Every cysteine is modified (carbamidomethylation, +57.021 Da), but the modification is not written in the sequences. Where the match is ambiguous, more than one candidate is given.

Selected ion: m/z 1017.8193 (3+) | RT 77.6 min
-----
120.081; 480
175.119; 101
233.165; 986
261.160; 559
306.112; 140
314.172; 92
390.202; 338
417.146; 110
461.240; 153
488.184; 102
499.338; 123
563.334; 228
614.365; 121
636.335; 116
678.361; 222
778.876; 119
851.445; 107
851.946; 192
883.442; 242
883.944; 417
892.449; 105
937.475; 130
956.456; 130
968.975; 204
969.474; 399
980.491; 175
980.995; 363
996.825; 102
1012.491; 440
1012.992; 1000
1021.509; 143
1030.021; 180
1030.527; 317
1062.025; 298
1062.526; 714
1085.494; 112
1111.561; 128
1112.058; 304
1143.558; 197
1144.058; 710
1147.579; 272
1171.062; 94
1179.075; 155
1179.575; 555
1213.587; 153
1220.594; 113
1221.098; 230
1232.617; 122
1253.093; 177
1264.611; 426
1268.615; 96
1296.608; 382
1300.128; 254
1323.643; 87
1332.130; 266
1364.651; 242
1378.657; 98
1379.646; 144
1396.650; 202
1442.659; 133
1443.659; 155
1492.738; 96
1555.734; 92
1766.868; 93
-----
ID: FLEASM[+15.9949]AYVSGNPILNDKEYDDLKM[+15.9949]R
Probability correct: 99%
Elemental formula: C133H207N33O45S2; Matched intensity: 69%; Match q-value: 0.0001; Organism: Pisum sativum; Neutral mass: 3050.436 Da
Annotated peaks:
  120.081 imm(F)
  175.119 y(1)
  233.165 a(2)
  261.160 b(2)
  306.112 internal ASM[+15.9949]
  314.172 internal LEA
  390.202 b(3)
  461.240 b(4)
  499.338 y(4)-CH4SO
  563.334 y(4)
  614.365 y(5)-CH4SO
  678.361 y(5)
  851.445 y(14)-CH4SO++
  851.946 y(14)-CH4SO++ 13C
  883.442 y(14)++
  883.944 y(14)++ 13C
  892.449 y(7)-CH4SO
  956.456 y(7)
  968.975 y(16)++
  969.474 y(16)++ 13C
  980.491 y(17)-CH4SO++
  980.995 y(17)-CH4SO++ 13C
  1012.491 y(17)++
  1012.992 y(17)++ 13C
  1030.021 y(18)-CH4SO++
  1030.527 y(18)-CH4SO++ 13C
  1062.025 y(18)++
  1062.526 y(18)++ 13C
  1085.494 y(8)
  1111.561 y(19)-CH4SO++
  1112.058 y(19)-CH4SO++ 13C
  1143.558 y(19)++
  1179.075 y(20)++
  1213.587 y(9)
  1264.611 y(10)-CH4SO
  1378.657 y(11)-CH4SO
  1442.659 y(11)
  1443.659 y(11) 13C
  1555.734 y(12)

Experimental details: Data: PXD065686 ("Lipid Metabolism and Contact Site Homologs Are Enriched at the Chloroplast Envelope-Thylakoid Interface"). Material from Lathyrus oleraceus was analysed. The study asks how lipids move from the chloroplast envelope to the thylakoid membrane, testing for direct membrane contacts. Pea chloroplast membranes were split into inner envelope and thylakoid fractions and then separated on continuous sucrose gradients. Serial gradient fractions were profiled by proteomics to find proteins enriched in an intermediate-density membrane population. Experimental condition: material: chloroplast membrane fraction; extract: sucrose gradient membrane fraction, in-gel tryptic digest. Proteolysis was carried out with trypsin. The measurements were made on Orbitrap Eclipse.